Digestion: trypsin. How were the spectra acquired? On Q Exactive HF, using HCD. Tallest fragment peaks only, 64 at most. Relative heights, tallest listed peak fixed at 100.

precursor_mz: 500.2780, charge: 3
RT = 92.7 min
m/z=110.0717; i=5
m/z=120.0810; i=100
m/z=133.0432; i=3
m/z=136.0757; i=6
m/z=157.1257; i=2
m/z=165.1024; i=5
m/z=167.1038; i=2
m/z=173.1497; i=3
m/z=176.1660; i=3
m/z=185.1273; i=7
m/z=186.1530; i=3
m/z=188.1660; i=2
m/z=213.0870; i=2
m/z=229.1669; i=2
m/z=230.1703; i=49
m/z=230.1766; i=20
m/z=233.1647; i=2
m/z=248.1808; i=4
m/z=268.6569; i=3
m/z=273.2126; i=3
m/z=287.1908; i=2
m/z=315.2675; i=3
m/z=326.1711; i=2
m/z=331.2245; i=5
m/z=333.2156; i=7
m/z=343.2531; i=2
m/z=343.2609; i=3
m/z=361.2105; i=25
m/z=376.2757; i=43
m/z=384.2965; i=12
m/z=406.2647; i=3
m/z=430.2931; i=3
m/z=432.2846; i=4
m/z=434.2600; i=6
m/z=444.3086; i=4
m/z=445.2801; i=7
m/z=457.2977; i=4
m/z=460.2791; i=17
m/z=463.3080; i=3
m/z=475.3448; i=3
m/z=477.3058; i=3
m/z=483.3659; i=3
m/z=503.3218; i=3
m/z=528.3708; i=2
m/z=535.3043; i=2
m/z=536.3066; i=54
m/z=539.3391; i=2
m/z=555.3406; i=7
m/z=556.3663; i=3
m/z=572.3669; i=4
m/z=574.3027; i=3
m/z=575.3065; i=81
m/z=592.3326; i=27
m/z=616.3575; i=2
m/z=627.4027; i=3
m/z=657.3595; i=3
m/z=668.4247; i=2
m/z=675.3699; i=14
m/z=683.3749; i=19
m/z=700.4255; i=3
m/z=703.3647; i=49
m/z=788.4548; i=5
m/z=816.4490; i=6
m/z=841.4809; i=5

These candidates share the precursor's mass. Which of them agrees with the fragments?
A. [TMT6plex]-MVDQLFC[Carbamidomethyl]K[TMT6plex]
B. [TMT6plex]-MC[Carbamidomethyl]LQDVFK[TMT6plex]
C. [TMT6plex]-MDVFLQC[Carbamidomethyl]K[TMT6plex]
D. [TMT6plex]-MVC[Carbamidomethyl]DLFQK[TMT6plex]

(A)

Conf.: 99%
Peak identities: 120.08 [immonium F], 133.04 [immonium C(cam)], 230.17 [intact tag], 268.66 [y2(2+)], 333.22 [a1], 361.21 [b1], 376.28 [y1], 432.28 [a2], 460.28 [b2], 536.31 [y2], 575.31 [b3], 675.37 [a4], 683.37 [y3], 703.36 [b4], 788.45 [a5], 816.45 [b5]